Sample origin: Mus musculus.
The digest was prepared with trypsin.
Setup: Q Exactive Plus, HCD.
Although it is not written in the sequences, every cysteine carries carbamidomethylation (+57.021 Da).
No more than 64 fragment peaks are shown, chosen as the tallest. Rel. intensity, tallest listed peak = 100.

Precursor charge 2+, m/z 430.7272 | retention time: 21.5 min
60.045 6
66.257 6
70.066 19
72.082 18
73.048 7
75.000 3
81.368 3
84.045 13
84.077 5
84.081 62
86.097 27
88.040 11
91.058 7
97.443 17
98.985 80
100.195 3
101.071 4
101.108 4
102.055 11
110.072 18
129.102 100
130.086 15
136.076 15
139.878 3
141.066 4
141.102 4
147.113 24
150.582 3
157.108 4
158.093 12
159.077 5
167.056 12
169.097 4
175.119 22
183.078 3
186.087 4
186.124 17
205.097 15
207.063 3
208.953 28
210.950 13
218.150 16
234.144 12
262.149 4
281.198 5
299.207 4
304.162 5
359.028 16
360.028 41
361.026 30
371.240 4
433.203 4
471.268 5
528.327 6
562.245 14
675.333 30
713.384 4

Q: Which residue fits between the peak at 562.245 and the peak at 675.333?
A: The residue matching the gap of 113.088 is leucine or isoleucine (L/I), residue mass 113.084.

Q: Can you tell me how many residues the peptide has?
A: 7 residues in total.

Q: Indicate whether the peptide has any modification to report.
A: None to report.

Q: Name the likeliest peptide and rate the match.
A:
- GKLEEER (almost certain, 99%)

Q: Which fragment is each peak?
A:
immonium E-H2O: 84.045
immonium K-NH3: 84.081
immonium L/I: 86.097
immonium K: 101.108
immonium E: 102.055
y1-H2O: 157.108
y1-NH3: 158.093
b2-NH3: 169.097
y1: 175.119
b2: 186.124
b3-H2O: 281.198
b3: 299.207
y2: 304.162
y3: 433.203
y4: 562.245
y5: 675.333

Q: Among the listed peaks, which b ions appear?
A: b2 and b3.

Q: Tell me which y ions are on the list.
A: y1, y2, y3, y4 and y5.

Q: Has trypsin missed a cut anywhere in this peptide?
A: 1: after K2.

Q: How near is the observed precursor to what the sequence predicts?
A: The computed m/z is 430.7272; the error is therefore -0.1 ppm.